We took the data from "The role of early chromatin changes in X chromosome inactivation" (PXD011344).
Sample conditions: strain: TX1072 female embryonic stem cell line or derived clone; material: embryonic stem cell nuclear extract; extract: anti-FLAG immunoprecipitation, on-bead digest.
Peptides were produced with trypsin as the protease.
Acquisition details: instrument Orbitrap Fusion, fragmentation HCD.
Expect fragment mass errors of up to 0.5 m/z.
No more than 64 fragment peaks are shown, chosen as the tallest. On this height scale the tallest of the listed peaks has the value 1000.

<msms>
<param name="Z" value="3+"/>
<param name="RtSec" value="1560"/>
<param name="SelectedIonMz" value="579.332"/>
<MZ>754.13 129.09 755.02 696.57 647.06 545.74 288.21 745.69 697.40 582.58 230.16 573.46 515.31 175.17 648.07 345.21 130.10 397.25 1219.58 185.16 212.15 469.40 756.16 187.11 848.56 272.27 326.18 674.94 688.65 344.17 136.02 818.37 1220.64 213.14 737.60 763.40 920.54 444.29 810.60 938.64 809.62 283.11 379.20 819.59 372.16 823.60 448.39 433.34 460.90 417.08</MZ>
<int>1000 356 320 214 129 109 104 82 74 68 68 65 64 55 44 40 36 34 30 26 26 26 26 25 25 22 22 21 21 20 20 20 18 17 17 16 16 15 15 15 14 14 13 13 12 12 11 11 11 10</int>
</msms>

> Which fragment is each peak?
175.17  y1
288.21  y2
469.40  y7^2
582.58  y9^2
647.06  y10^2
696.57  y11^2
754.13  y12^2
545.74  y13^3
230.16  b2
345.21  b3
444.29  b4
745.69  y12-17^2
212.15  b2-18

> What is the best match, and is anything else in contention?
TKDVEILHLRNELR
Conf.: high

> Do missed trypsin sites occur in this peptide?
missed=2; after K2 and R10.

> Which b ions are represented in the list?
b2, b3 and b4.

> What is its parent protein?
Cytospin-A (Specc1l, Q2KN98), residues 194 to 207.

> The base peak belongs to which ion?
The ion y12^2 gives the peak at m/z 754.13; it corresponds to the last 12 residues (DVEILHLRNELR), charge 2+.